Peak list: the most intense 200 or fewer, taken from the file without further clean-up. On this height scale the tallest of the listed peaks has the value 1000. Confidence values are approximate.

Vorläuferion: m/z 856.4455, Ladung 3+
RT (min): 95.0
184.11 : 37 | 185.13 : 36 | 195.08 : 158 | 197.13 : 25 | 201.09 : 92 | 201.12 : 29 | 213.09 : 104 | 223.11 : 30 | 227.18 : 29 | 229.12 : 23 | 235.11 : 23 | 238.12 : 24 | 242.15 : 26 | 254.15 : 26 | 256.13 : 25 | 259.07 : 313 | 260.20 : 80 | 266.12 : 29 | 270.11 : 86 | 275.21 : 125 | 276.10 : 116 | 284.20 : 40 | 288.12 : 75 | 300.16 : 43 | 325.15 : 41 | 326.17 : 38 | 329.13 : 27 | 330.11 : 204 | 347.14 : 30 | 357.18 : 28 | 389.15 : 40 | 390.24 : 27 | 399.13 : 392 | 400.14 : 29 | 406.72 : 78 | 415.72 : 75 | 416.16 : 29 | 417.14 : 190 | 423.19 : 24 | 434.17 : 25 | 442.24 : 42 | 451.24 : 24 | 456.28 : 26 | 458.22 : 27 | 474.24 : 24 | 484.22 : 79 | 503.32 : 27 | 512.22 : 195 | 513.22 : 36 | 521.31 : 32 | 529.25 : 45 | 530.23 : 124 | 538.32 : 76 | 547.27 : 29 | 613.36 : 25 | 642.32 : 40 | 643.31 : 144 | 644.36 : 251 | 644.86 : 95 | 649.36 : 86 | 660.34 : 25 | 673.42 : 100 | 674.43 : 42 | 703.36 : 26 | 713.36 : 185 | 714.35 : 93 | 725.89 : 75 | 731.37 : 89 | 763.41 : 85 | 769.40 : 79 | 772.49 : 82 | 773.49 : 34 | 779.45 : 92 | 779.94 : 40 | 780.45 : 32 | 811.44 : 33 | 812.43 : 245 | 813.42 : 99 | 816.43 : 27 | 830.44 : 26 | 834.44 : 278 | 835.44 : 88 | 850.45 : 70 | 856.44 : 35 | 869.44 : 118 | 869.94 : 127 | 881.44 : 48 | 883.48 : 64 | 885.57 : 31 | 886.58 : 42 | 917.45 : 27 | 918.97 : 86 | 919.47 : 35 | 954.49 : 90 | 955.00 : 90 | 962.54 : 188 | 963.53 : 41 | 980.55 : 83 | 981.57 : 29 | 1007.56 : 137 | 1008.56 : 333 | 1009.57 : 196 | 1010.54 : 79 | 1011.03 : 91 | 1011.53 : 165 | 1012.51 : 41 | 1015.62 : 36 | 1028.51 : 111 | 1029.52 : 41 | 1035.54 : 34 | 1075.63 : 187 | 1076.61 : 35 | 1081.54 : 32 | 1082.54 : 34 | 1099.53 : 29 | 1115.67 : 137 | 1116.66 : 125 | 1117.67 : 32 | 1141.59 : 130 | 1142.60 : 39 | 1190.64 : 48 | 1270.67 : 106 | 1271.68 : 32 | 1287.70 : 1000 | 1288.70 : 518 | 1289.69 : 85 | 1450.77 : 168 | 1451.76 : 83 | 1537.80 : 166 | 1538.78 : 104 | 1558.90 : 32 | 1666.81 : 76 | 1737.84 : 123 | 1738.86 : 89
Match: QM[+15.9949]ASILAVAESYPDLKANQNFLK
Est. probability: 99%
Could also be: none found
PTMs: oxidation on M2
Molecular formula: C114H183N29O36S
Cleavages seen: 19 of 22
Taxon: Streptococcus mutans
Observed mass: 2566.315 Da
Explained peaks:
internal LA	185.13
internal AE	201.09
internal SI	201.12
internal PD	213.09
internal IL	227.18
internal AVA	242.15
b(2)-NH3+	259.07
y(2)+	260.20
internal AES-H2O	270.11
b(2)+	276.10
internal LAV	284.20
internal AES	288.12
internal VAE	300.16
internal PDL	326.17
b(3)-H2O+	329.13
b(3)-NH3+	330.11
b(3)+	347.14
y(3)-NH3+	390.24
b(4)-H2O+	416.16
b(4)-NH3+	417.14
b(4)+	434.17
y(4)+	521.31
b(5)-H2O+	529.25
b(5)-NH3+	530.23
y(9)++	538.32
b(5)+	547.27
b(6)-H2O+	642.32
b(6)-NH3+	643.31
y(11)++	644.36
y(11)++ isotope	644.86
y(5)+	649.36
b(6)+	660.34
b(7)-H2O+	713.36
b(7)-NH3+	714.35
y(12)++	725.89
b(7)+	731.37
y(6)+	763.41
y(13)++	769.40
b(8)-H2O+	812.43
b(8)-NH3+	813.42
b(8)+	830.44
y(7)+	834.44
prec-H2O+++	850.45
prec+++	856.44
y(15)++	869.44
y(15)++ isotope	869.94
b(9)-H2O+	883.48
y(16)++	918.97
y(16)++ isotope	919.47
y(17)++	954.49
y(8)+	962.54
y(18)++	1011.03
y(18)++ isotope	1011.53
b(10)-H2O+	1012.51
y(9)+	1075.63
b(11)-H2O+	1099.53
y(10)+	1190.64
y(11)-NH3+	1270.67
y(11)-NH3+ isotope	1271.68
y(11)+	1287.70
y(11)+ isotope	1288.70
y(12)+	1450.77
y(13)+	1537.80
y(14)+	1666.81
y(15)+	1737.84
y(15)+ isotope	1738.86
Likely also present: LDGAAQRVPVPTGSVTELVAVLDKK, 3+, precursor 855.15. Ions: b(2)+ 229.12, y(2)+ 275.21, y(4)+ 503.32, y(6)+ 673.42, y(7)+ 772.49, b(8)+ 811.44, y(8)+ 885.57, b(10)+ 1007.56, y(10)+ 1115.67

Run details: Sample: Streptococcus mutans serotype C. Conditions of this sample: material: cytoplasmic membrane; medium: Terleckyj defined medium; genotype: srtA deletion. Digestion protease: trypsin. The instrument was Q Exactive HF.